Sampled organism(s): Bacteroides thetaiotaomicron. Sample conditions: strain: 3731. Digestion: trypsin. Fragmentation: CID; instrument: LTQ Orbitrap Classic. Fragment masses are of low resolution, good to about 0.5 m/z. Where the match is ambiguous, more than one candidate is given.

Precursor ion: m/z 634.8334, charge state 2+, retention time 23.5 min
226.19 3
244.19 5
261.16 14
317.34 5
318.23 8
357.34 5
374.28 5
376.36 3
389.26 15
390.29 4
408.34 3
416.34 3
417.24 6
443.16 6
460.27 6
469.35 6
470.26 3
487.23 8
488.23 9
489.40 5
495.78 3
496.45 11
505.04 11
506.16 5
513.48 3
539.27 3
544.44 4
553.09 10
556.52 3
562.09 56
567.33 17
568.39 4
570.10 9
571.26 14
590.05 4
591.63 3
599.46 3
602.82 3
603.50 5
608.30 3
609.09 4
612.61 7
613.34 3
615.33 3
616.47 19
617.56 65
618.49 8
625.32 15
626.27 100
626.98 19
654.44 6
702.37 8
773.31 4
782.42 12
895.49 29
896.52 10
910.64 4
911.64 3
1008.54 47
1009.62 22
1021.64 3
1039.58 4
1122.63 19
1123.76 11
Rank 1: TKEHASQILNQ
P(correct): 99%
Mass error: +0.1 ppm | Bonds covered: 8 of 10 | Source protein: thioredoxin-dependent peroxiredoxin (bcp, A0A0N7IAH4) | Position in protein: 141-151 | Taxon: Bacteroides thetaiotaomicron | Observed mass: 1267.652 Da
Matched peaks: 244.19 (y(2)-NH3), 261.16 (y(2)), 374.28 (y(3)), 469.35 (y(4)-H2O), 487.23 (y(4)), 505.04 (b(9)++), 562.09 (b(10)++), 567.33 (b(5)), 568.39 (b(5) M+1), 615.33 (y(5)), 626.27 (precursor-H2O++), 654.44 (b(6)), 702.37 (y(6)), 782.42 (b(7)), 895.49 (b(8)), 896.52 (b(8) M+1), 910.64 (y(8)), 911.64 (y(8) M+1), 1008.54 (b(9)), 1009.62 (b(9) M+1), 1021.64 (y(9)-H2O), 1039.58 (y(9)), 1122.63 (b(10)), 1123.76 (b(10) M+1)